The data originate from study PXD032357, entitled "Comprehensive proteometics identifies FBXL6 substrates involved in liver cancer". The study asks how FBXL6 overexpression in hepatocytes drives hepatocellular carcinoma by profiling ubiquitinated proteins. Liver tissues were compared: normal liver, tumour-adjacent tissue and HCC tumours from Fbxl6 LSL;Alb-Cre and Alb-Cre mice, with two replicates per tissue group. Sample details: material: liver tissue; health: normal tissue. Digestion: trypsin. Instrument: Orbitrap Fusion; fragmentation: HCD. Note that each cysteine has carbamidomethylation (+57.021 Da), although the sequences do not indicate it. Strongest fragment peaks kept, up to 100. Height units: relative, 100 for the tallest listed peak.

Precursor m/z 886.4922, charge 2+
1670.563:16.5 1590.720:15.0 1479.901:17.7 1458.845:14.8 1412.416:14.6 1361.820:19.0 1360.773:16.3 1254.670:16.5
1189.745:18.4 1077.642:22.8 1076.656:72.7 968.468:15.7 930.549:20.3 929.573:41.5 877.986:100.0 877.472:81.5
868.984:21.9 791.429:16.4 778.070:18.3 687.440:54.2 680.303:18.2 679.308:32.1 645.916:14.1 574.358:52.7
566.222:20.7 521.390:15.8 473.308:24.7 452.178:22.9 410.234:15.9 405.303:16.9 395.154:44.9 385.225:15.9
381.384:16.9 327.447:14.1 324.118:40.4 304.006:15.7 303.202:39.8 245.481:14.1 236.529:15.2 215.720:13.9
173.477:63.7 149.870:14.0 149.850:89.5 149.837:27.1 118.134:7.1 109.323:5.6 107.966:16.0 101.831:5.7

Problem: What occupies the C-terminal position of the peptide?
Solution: It is lysine (K).

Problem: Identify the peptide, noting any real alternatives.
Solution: QPDAGNIFK(+114.04)ITGLGVK, probability 0.99

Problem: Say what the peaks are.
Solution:
  303.202 y3
  473.308 y5
  574.358 y6
  687.440 y7
  929.573 y8
  1076.656 y9
  1189.745 y10
  1360.773 y12
  324.118 b3-17
  395.154 b4-17
  452.178 b5-17
  566.222 b6-17
  679.308 b7-17
  877.472 p-18^2
  877.986 p-17^2

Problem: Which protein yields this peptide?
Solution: Regucalcin (Rgn, Q64374), residues 275 to 290.

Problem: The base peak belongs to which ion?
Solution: The ion observed at m/z 877.986 is p-17^2. It represents the whole peptide after loss of ammonia.

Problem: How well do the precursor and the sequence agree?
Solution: With a calculated m/z of 886.4887, the error comes to +4.0 ppm.